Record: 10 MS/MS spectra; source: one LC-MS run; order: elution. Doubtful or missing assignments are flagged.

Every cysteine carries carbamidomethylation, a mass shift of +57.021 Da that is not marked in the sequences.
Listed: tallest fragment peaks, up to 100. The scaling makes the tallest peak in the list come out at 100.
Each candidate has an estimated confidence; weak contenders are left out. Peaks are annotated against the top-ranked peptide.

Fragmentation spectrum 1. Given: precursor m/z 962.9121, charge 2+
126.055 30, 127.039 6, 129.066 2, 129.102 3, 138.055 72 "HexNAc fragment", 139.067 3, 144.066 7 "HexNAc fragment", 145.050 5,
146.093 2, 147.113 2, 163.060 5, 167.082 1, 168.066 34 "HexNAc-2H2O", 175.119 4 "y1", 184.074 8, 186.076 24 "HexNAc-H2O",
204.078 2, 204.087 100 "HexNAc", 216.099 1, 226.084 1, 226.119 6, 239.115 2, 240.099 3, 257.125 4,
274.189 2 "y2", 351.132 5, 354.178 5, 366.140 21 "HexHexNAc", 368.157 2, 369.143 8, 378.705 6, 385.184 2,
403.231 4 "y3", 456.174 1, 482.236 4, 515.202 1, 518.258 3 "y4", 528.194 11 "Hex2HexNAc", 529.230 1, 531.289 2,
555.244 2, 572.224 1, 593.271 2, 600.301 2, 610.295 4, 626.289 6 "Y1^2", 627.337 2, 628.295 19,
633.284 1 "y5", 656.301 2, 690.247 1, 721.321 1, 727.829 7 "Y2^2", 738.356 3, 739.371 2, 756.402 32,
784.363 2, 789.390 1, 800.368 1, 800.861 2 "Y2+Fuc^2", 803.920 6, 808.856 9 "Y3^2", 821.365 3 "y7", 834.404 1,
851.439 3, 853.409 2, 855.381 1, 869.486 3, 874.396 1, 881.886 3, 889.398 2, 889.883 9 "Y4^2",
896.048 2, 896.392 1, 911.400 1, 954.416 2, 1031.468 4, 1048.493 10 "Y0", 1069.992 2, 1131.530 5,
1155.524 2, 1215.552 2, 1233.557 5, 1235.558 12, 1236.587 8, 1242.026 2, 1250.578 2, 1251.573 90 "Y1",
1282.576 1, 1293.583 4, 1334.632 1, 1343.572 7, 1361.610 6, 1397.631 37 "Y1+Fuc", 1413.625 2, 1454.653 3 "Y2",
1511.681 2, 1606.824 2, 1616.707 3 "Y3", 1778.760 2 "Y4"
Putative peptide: LN[Glycan:HexNAc2Hex2Fuc1]STDDEVR (90%)
Matched intensity: 61%
Backbone bonds with an ion: 6 of 8
Protein: Uncharacterized protein (101736296, A0A8R1WP85)
Stretches of unproven order: L1-N2, S3-T4

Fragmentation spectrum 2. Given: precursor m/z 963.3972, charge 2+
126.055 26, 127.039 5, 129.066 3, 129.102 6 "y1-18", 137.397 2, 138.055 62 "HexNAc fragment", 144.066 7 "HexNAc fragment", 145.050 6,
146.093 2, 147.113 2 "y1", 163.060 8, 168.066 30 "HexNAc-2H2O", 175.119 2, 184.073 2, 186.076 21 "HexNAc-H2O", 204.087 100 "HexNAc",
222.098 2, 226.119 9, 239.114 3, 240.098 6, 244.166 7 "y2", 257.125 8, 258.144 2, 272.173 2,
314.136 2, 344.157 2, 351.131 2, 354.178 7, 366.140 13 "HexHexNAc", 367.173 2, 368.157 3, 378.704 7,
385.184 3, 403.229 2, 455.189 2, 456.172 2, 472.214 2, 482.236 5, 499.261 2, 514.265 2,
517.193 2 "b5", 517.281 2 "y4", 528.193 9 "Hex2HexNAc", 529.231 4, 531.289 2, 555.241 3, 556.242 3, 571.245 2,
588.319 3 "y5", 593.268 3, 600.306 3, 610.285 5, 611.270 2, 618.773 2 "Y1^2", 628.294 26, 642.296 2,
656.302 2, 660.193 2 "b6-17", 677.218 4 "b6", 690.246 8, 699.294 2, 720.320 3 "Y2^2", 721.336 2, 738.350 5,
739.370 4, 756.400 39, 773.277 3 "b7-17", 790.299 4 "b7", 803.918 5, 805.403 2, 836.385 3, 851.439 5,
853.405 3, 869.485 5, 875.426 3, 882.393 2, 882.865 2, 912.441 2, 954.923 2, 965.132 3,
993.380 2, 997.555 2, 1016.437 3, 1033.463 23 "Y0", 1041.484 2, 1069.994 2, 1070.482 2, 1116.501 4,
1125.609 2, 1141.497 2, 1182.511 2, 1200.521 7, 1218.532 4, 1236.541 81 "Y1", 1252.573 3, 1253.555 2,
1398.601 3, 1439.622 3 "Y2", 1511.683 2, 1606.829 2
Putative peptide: N[Glycan:HexNAc2Hex3]DTDACIPK (90%)
Matched intensity: 54%
Backbone bonds with an ion: 5 of 8
Protein: Zonadhesin-like (A0A8R2R4Q9)
Stretches of unproven order: N1-D4

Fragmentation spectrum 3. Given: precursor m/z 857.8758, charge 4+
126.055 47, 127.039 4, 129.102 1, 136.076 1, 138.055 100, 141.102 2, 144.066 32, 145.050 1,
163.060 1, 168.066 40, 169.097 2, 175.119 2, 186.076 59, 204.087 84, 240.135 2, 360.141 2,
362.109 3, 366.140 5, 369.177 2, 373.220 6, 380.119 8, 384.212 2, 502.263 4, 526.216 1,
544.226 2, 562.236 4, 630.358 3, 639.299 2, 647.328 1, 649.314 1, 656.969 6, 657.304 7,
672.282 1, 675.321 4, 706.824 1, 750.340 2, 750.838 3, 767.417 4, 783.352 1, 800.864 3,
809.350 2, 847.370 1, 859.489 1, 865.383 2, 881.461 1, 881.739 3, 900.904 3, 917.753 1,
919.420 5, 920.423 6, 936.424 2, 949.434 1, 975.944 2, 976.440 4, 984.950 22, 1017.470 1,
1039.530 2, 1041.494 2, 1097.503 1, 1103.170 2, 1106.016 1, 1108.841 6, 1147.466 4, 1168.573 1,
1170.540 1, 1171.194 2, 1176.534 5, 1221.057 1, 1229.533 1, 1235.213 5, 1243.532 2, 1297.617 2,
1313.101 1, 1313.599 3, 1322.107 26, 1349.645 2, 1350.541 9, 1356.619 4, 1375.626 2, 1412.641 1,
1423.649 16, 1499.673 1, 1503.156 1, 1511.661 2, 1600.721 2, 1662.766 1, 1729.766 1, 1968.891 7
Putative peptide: not identified

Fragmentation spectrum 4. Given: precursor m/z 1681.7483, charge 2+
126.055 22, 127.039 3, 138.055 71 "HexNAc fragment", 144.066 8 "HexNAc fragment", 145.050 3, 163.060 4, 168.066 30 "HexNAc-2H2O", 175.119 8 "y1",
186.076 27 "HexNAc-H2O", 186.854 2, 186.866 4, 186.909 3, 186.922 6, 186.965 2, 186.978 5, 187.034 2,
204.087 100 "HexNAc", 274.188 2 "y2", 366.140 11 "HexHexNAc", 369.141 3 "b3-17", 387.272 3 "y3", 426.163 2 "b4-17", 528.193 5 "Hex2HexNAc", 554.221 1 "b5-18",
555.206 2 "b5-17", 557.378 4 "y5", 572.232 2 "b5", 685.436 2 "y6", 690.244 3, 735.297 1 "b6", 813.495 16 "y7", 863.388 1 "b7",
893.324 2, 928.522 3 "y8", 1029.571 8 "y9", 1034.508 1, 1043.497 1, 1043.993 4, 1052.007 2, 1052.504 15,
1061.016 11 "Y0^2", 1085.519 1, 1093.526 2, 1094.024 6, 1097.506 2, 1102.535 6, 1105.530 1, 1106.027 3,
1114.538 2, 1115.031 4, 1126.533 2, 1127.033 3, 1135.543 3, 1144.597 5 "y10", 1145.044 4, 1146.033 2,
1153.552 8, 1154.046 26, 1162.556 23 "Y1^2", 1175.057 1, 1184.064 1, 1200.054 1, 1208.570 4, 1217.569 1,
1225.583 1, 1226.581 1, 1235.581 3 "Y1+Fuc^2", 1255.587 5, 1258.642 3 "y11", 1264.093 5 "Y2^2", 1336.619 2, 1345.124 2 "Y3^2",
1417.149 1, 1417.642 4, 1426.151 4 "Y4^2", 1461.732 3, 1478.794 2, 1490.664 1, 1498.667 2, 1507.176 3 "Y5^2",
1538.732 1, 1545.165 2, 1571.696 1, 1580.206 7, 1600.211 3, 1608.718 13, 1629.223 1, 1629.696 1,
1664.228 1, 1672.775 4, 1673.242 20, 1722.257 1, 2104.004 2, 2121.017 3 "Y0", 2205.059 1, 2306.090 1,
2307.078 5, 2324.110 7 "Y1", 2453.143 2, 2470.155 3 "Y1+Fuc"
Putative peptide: QEQGEYKN[Glycan:HexNAc3Hex3Fuc1]DTDQQGLLVR (90%)
Matched intensity: 60%
Backbone bonds with an ion: 12 of 17
Protein: Putative cuticle protein (BmorCPR24, C0H6L5)
Stretches of unproven order: Q1-E5, G14-L15

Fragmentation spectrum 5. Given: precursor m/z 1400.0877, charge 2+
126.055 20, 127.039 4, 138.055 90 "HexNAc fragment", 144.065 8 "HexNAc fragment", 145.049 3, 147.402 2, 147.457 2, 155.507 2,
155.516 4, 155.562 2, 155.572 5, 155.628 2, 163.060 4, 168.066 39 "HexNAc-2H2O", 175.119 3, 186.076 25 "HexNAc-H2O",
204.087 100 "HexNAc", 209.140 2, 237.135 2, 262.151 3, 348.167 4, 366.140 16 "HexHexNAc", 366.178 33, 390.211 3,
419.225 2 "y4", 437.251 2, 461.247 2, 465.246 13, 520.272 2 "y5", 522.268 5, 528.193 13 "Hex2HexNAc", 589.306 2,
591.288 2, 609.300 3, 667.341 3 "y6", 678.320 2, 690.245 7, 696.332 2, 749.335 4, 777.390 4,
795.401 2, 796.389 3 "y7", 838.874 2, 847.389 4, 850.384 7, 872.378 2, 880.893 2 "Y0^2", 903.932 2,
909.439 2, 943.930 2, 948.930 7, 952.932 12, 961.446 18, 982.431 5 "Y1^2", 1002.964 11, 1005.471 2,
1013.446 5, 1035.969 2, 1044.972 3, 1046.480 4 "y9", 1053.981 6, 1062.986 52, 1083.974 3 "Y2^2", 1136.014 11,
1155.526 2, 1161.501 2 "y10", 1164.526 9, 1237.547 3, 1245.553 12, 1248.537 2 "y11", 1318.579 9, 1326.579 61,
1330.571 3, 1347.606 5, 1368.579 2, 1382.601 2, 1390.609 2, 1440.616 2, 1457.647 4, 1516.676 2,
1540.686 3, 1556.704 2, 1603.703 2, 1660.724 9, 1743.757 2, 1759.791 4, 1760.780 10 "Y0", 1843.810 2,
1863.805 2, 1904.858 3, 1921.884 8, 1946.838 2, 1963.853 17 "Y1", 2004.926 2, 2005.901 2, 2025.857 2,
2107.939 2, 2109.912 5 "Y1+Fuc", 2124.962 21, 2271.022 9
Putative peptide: GINNNSDSYEFTSANK with an N-glycan of about 1038 Da, composition not settled (90%)

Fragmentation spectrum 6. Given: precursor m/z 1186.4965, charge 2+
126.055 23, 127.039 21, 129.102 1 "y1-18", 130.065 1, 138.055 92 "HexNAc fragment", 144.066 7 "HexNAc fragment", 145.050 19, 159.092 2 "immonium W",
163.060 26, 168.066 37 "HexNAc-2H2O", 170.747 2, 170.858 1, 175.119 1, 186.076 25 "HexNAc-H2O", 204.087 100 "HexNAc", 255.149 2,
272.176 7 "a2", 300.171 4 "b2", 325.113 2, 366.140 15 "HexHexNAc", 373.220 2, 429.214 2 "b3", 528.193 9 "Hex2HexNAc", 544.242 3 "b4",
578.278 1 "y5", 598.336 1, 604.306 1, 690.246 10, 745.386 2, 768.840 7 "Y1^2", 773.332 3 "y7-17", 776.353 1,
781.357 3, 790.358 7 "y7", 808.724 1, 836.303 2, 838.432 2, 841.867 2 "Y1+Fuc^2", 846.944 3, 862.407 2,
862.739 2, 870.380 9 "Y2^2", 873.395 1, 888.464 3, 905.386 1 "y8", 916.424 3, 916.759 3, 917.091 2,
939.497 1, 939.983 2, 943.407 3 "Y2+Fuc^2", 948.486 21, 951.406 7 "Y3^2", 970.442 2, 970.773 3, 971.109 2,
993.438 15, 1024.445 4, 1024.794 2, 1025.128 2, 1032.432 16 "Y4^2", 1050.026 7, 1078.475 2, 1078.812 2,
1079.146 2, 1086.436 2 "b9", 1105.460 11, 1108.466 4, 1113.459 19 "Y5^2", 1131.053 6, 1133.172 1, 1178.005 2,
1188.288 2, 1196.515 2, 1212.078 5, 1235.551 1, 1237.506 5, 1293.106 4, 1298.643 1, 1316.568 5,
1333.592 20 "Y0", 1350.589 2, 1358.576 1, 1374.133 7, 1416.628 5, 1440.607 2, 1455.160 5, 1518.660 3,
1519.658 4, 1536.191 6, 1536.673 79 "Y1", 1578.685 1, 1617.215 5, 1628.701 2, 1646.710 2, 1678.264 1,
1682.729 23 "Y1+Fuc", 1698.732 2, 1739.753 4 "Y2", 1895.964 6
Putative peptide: WLEDPDSNETK, glycosylated (about 1038 Da of glycan, composition uncertain) (90%)

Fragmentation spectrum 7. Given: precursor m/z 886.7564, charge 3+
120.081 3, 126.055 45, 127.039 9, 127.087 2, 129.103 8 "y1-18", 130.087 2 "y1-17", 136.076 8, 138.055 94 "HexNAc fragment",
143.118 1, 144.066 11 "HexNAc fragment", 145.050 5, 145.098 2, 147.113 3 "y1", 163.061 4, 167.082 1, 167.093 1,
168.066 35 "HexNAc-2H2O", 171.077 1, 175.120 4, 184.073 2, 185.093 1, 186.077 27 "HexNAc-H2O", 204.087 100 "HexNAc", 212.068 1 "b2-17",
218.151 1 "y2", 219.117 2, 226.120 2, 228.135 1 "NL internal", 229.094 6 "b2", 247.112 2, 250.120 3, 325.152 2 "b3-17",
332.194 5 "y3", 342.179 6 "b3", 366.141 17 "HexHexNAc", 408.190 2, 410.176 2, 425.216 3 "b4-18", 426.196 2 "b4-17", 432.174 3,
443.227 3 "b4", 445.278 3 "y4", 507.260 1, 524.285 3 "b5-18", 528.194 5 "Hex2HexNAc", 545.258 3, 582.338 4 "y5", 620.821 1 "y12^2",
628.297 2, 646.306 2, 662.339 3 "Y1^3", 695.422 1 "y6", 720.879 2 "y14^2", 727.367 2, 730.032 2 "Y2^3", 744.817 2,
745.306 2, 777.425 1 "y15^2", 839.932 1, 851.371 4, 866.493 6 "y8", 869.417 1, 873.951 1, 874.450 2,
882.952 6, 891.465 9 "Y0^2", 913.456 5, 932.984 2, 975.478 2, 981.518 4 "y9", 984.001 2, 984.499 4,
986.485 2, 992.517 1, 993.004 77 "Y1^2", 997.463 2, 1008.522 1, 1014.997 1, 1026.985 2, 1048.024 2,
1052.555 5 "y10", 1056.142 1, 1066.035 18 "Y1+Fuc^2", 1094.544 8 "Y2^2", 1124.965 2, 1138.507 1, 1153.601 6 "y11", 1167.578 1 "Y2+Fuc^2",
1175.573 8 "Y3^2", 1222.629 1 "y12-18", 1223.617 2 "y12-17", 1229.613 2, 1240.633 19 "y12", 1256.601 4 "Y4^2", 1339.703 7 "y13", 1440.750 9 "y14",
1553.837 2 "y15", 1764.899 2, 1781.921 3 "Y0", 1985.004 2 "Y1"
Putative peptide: NN[Glycan:HexNAc2Hex2Fuc1]LTVSTADGNLHINAK (90%)
Matched intensity: 76%
Backbone bonds with an ion: 14 of 16
Protein: p50 protein (693016, Q17233)
Stretches of unproven order: G10-N11

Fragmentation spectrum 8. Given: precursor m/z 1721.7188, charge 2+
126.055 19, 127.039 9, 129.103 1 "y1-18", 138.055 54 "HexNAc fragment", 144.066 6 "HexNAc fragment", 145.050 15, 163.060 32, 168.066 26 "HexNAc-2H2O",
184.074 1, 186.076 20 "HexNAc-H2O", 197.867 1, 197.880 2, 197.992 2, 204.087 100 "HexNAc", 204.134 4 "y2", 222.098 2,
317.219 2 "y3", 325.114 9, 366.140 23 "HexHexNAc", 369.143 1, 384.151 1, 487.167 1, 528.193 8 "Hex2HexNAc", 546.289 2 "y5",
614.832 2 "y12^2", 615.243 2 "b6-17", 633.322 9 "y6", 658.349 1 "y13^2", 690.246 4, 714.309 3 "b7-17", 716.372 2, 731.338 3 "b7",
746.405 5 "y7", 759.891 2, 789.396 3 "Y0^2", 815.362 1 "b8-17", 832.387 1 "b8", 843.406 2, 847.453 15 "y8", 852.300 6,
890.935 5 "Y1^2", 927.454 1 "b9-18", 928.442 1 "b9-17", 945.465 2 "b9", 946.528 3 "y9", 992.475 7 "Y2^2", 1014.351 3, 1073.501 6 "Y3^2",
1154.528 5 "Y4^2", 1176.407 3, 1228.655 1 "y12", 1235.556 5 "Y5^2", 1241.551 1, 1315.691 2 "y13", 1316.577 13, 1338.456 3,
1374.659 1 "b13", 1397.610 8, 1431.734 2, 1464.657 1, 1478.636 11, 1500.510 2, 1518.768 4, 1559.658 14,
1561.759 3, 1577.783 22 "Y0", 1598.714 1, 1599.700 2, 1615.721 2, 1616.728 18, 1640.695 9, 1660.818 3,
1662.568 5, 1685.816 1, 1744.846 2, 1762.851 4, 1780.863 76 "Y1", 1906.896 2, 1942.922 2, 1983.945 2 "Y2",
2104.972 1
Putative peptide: FDSPAN[Glycan:HexNAc2Hex9]VTLSNDIGK (90%)
Matched intensity: 65%
Backbone bonds with an ion: 9 of 14
Stretches of unproven order: F1-D2, P4-N6, N11-D12, G14-K15

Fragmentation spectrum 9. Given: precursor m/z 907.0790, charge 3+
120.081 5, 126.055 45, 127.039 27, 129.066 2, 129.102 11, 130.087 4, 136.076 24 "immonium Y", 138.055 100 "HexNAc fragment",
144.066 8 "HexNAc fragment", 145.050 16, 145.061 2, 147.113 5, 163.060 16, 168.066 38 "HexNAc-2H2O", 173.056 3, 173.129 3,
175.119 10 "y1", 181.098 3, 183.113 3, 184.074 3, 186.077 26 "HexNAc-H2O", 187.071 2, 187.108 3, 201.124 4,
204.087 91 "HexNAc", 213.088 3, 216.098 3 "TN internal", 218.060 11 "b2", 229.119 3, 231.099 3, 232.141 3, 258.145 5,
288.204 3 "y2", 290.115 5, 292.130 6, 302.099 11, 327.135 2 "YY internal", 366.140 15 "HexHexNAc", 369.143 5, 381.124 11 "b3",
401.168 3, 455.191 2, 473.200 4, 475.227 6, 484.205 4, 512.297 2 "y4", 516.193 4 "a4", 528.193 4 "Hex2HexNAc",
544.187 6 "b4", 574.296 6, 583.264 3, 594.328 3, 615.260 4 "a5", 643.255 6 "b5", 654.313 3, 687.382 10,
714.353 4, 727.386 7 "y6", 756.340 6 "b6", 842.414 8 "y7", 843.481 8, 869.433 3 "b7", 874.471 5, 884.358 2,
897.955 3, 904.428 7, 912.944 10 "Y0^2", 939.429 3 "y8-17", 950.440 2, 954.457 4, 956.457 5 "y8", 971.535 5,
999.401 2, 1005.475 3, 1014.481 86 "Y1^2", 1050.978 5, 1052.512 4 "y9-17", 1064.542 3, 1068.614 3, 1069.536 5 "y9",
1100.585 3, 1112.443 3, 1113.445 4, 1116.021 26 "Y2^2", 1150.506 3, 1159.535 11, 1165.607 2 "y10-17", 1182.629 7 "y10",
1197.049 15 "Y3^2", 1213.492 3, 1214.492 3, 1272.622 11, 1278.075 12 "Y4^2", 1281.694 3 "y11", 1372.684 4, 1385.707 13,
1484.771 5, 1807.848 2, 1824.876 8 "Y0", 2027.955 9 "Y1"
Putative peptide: GCYYVLLNDTNSHLR plus an N-glycan near 892 Da; its composition is open, taking the precursor as the M+2 isotope peak (90%)

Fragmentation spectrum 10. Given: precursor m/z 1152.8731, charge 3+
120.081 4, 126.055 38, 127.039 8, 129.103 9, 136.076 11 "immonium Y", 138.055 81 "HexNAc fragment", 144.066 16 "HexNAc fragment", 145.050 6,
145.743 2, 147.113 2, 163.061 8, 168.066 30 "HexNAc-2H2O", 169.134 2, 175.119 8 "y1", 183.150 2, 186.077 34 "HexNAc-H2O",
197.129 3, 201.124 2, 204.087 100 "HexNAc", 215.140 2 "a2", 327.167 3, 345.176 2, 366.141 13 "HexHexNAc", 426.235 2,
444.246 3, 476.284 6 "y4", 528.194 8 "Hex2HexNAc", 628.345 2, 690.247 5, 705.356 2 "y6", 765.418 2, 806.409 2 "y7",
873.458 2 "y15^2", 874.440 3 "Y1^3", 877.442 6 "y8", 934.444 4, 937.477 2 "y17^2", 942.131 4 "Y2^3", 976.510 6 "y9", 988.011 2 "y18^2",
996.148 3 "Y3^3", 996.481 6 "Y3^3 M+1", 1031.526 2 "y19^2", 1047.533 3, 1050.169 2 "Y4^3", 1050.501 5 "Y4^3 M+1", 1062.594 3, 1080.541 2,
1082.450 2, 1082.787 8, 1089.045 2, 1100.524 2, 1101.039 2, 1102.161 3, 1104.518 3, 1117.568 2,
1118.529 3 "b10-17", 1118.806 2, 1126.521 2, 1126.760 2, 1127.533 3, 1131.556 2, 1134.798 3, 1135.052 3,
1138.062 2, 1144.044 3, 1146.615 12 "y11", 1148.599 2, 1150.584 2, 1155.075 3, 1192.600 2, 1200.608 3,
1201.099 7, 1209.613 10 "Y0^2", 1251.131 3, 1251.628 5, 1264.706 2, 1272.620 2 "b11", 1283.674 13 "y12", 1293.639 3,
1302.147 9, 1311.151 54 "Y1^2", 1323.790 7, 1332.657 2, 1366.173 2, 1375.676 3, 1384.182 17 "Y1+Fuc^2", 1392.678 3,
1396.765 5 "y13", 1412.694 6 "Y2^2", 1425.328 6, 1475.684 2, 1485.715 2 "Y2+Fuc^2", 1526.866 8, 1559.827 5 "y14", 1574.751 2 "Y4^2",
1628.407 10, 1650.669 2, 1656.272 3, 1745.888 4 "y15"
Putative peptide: ELNSTGAWYIHGIVATNDSTLR plus an N-glycan near 1038 Da; its composition is open (90%)

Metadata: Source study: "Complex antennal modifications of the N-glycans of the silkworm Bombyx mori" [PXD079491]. The material is from Bombyx mori. Experimental condition: extract: HILIC glycopeptide enrichment, trypsin in-solution digest. Digestion of the proteins employed trypsin. The instrument was Q Exactive HF, and the fragmentation method was HCD.